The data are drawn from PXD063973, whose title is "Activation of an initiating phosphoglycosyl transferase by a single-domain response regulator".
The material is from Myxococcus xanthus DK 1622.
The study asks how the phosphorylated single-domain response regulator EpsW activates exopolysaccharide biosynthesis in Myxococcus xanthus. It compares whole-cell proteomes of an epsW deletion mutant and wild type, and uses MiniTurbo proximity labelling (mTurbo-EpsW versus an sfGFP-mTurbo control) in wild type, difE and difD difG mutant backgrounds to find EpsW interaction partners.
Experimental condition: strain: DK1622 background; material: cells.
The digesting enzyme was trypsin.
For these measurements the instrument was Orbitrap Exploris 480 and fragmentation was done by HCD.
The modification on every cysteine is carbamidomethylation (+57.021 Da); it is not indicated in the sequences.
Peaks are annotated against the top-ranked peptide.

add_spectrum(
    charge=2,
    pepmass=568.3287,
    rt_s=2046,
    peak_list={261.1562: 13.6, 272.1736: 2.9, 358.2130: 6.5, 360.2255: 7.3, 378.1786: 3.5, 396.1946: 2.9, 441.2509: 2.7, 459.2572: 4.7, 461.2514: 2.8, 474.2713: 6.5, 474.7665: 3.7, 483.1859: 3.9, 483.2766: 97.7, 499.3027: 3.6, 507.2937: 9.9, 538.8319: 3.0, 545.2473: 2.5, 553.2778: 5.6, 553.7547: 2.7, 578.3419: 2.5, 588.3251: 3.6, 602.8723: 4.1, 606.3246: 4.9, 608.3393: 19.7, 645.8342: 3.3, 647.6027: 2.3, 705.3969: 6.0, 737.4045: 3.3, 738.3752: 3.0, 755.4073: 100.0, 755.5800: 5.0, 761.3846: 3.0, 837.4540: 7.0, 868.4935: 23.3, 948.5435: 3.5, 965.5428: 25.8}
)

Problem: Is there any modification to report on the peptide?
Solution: No reportable modification.

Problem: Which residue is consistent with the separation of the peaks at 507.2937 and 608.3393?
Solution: The two peaks differ by 101.0456; this matches threonine (T), residue mass 101.0477.

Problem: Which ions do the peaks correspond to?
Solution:
| m/z | ion |
|---|---|
| 261.1562 | y2 +NK |
| 360.2255 | y3 +V |
| 507.2937 | y4 +F |
| 608.3393 | y5 +T |
| 755.4073 | y6 +F |
| 868.4935 | y7 +I |
| 965.5428 | y8 +P |
| 483.2766 | y8(2+) |
| 737.4045 | y6-18 |
| 738.3752 | y6-17 |
| 474.2713 | y8-18(2+) |
| 474.7665 | y8-17(2+) |
| 358.2130 | int(PIF) |
| 378.1786 | int(FTF-18) |
| 396.1946 | int(FTF) |
| 459.2572 | int(PIFT) |
| 606.3246 | int(PIFTF) |
| 705.3969 | int(PIFTFV) |

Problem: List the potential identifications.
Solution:
* GIPIFTFVNK (99%)